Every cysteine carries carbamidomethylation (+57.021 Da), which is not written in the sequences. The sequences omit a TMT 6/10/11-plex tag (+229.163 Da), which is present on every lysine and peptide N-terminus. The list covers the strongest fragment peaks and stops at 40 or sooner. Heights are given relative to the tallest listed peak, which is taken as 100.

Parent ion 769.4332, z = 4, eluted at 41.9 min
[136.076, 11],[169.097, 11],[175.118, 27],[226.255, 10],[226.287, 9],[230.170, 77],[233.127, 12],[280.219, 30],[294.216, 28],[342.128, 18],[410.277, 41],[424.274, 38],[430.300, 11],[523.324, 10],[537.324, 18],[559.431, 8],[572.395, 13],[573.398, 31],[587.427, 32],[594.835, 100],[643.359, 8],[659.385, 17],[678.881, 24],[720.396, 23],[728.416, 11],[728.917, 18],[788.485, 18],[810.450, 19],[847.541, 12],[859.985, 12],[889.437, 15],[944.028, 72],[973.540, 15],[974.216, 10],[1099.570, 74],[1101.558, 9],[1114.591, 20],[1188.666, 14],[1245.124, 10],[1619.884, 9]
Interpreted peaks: b6++ 594.835 | whole tag 230.170 | y9 1099.570 | y14++ 944.028 | b3++ 424.274 | b1 587.427 | b1++ 294.216 | y1 175.118 | b8++ 678.881 | y17++ 1114.591 | y11++ 810.450 | internal-PAVYK 788.485 | internal-PED 342.128 | b5++ 537.324 | y10++ 728.917 | b11+++ 659.385 | y7 889.437 | b6 1188.666 | b3 847.541 | y12++ 859.985 | immonium Y 136.076 | b9++ 728.416 | internal-PA 169.097 | y11 1619.884 | b7++ 643.359 | a1 559.431
Candidates:
* KPYPEDPAVYKPLSQEELQR - 0.99
Modifications: only the fixed ones | Error: -0.6 ppm | Cleavages seen: 11 of 19 | Organism: Homo sapiens | Order not fixed by the main ion series: P2-Y3, P4-E5, P12-L13, S14-Q19

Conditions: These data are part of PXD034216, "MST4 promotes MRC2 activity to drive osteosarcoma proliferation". Sample source (organism): Homo sapiens. The sample: strain: SaOS-2; material: osteosarcoma cells; tmt mix: MST4 overexpression and empty vector control, three replicates each. Protein cleavage by trypsin. For these measurements the instrument was Orbitrap Fusion and fragmentation was done by HCD.